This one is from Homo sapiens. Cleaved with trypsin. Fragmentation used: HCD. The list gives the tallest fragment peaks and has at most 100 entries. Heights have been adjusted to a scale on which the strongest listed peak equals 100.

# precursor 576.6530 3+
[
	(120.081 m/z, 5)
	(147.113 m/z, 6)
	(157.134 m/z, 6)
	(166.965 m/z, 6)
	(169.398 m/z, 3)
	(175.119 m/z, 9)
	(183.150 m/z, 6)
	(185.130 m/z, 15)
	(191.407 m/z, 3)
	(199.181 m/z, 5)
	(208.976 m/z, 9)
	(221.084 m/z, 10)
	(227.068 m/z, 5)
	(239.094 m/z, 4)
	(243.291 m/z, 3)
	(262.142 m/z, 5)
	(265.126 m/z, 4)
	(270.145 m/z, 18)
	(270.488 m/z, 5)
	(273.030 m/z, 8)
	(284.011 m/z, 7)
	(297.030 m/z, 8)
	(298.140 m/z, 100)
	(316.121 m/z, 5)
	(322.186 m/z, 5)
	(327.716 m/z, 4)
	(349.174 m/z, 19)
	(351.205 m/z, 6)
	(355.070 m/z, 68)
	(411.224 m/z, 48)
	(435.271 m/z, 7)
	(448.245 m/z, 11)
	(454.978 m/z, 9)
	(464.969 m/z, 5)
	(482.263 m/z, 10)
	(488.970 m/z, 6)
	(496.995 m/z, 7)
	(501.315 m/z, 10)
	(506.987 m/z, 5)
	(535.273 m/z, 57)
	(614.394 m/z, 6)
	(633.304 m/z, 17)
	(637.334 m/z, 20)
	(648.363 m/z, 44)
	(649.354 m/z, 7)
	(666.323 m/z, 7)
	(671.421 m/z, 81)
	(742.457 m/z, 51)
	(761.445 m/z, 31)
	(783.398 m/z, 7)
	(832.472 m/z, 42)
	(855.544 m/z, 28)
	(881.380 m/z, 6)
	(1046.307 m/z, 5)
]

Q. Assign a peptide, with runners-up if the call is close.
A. EDAPLGTVIALISVSDK
Conf.: secure

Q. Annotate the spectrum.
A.
  147.113 y1+
  227.068 b2-H2O+
  262.142 y2+
  316.121 b3+
  349.174 y3+
  448.245 y4+
  535.273 y5+
  648.363 y6+
  666.323 b7-H2O+
  742.457 y15++
  761.445 y7+
  783.398 b8+
  832.472 y8+